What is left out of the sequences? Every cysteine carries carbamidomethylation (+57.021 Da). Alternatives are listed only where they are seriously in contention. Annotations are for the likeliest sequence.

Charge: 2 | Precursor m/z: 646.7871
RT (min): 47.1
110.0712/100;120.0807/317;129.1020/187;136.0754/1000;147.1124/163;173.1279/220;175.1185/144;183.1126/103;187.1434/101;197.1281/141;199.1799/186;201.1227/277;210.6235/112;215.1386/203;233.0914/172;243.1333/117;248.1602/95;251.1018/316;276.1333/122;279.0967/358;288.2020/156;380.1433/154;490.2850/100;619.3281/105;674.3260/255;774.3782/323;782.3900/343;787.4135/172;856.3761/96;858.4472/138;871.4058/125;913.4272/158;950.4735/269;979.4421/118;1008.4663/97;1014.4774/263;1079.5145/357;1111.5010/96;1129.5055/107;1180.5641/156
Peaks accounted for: 147.11 -> y1 +K, 248.16 -> y2 +T, 490.29 -> y4 +EL, 619.33 -> y5 +E, 782.39 -> y6 +Y, 913.43 -> y7 +M, 1014.48 -> y8 +T, 1129.51 -> y9 +D, 279.10 -> b2 +YD, 380.14 -> b3 +T, 129.10 -> y1-H2O, 1111.50 -> y9-H2O, 251.10 -> a2, 187.14 -> int(LT-CO), 197.13 -> int(LT-H2O), 215.14 -> int(LT), 243.13 -> int(EL), 136.08 -> Imm-Y
Call: YDTMYEELTK
Probability correct: 99%
Alternatives: n/a
Mods: none; Chemical formula: C57H85N11O21S; Monoisotopic mass: 1291.5642 Da; Precursor mass error: -3.5 ppm; Share of listed intensity explained: 50%; Bond coverage: 8 of 9; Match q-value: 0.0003; Observed mass: 1291.560 Da

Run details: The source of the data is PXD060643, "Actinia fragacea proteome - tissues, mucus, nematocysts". Organism: Actinia fragacea. Sample details: material: nematocysts; extract: SDT buffer protein extract, trypsin digest. Proteolysis: trypsin. Run on Q Exactive HF.